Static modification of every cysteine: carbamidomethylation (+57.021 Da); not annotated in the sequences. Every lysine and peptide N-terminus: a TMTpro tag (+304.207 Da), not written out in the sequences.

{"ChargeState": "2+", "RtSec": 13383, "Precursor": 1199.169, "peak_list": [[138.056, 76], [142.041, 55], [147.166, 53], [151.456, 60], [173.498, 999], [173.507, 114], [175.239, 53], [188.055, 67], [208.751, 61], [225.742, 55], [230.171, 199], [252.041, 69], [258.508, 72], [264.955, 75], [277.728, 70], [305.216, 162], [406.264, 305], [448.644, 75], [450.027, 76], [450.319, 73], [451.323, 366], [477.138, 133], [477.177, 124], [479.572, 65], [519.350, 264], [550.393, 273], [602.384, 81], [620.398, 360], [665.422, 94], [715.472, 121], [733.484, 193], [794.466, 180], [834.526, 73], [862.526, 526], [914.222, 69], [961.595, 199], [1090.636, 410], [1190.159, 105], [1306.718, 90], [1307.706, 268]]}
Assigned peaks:
451.323 → y1+ +K
550.393 → y2+ +V
665.422 → y3+ +N(deam)
794.466 → y4+ +E
1307.706 → y9+
406.264 → b1+ +T
519.350 → b2+ +I
620.398 → b3+ +T
733.484 → b4+ +L
862.526 → b5+ +E
961.595 → b6+ +V
1090.636 → b7+ +E
602.384 → b3-H2O+
715.472 → b4-H2O+
834.526 → a5+
1190.159 → precursor-H2O++
305.216 → intact tag
ID: TITLEVEPSDTIEN(deam)VK (firm)
Modified residues: deamidation on N14 | Chemical formula: C93[13C]14H179N19[15N]4O37 | Explained intensity: 59% | Cleavages seen: 11 of 15 | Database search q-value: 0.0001

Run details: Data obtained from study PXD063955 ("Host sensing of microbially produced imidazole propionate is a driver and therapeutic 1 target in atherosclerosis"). Taxonomy: Mus musculus. Proteolysis was carried out with trypsin. Instrument = Orbitrap Fusion; fragmentation = HCD.